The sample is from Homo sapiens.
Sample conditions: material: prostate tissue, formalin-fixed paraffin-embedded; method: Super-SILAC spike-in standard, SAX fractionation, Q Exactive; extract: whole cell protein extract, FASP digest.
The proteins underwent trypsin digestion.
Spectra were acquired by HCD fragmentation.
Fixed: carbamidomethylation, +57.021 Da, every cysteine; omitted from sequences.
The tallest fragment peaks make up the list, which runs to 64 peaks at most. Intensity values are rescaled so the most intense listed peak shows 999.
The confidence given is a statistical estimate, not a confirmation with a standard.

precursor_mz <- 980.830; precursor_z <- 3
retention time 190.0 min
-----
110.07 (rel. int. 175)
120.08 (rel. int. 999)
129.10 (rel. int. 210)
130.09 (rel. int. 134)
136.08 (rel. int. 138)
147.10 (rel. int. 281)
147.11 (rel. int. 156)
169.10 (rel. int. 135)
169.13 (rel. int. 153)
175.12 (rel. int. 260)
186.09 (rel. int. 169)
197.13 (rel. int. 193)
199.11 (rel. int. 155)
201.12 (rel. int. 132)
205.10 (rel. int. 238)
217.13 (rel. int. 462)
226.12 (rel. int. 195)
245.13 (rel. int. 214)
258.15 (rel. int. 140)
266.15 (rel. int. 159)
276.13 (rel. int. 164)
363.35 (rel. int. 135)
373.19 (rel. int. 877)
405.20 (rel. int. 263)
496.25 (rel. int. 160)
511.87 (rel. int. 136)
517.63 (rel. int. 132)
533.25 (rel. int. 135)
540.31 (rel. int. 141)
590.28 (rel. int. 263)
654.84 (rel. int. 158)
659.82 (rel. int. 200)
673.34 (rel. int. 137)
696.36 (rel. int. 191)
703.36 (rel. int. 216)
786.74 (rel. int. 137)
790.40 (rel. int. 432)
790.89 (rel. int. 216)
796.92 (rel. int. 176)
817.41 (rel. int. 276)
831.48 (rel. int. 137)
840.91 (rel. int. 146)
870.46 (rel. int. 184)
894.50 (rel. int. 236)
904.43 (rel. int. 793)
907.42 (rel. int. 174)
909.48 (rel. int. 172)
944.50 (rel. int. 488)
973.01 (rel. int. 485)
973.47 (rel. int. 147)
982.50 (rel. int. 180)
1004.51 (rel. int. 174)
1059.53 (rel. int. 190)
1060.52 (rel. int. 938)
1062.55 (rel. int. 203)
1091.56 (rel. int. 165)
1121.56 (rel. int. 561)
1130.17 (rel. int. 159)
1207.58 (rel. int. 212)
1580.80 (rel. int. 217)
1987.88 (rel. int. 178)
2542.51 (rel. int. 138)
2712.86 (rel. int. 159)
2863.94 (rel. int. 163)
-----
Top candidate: FGLSSGLSNPVSLTPFQFGVSNLGQEEK at M+1
Confidence: high
Modified residues: none | Chemical formula: C132H203N33O43 | Explained intensity: 43% | Taxon: Homo sapiens | Observed mass: 2939.468 Da (M+1 peak) | Stretches of unproven order: F1-G2, L3-V11, S12-L13, P15-Q17, G19-V20
Peaks accounted for:
| m/z | ion |
|---|---|
| 120.08 | F immonium |
| 129.10 | y1-H2O |
| 130.09 | y1-NH3 |
| 147.11 | y1 |
| 205.10 | b2 |
| 258.15 | y2-H2O |
| 373.19 | internal PFQ |
| 405.20 | y3 |
| 533.25 | y4 |
| 590.28 | y5 |
| 659.82 | y12-NH3^2 |
| 703.36 | y6 |
| 790.40 | y14^2 |
| 817.41 | y7 |
| 840.91 | y15^2 |
| 904.43 | y8 |
| 1059.53 | b11 |
| 1060.52 | y10 |
| 1207.58 | y11 |